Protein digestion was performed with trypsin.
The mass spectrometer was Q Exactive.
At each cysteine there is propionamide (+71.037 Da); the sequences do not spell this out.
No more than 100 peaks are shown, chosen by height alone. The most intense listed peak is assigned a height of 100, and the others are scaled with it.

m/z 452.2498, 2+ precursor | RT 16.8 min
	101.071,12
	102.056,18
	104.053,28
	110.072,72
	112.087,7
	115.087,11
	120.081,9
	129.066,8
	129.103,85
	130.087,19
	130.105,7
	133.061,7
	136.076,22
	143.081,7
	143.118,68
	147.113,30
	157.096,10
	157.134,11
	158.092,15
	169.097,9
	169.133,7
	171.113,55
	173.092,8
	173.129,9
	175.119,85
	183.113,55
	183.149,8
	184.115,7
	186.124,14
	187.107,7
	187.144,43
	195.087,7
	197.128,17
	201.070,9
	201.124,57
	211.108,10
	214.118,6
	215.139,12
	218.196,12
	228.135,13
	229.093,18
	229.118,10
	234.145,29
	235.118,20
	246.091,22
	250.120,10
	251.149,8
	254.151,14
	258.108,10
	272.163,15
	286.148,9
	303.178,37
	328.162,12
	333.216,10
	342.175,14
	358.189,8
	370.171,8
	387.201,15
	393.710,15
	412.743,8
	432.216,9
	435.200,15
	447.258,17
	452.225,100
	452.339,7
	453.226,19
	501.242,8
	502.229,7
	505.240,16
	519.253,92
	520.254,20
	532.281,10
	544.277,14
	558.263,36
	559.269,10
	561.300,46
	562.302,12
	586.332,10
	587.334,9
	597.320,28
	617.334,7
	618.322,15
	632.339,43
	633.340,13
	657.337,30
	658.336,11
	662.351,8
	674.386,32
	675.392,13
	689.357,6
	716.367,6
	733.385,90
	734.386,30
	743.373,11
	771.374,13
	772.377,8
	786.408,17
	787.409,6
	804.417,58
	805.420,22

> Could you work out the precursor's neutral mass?
902.485 Da, the result of (m/z minus 1.00728) times 2.

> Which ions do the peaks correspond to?
101.071 is imm. Q; 112.087 is imm. R-17; 158.092 is y1-17; 175.119 is y1; 187.144 is a2; 197.128 is b2-18; 215.139 is b2; 254.151 is b3-18; 272.163 is b3; 303.178 is y2; 501.242 is y4-18; 502.229 is y4-17; 519.253 is y4; 520.254 is y4 13C; 632.339 is y5; 633.340 is y5 13C; 689.357 is y6

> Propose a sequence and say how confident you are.
* LTGLTDQR 98%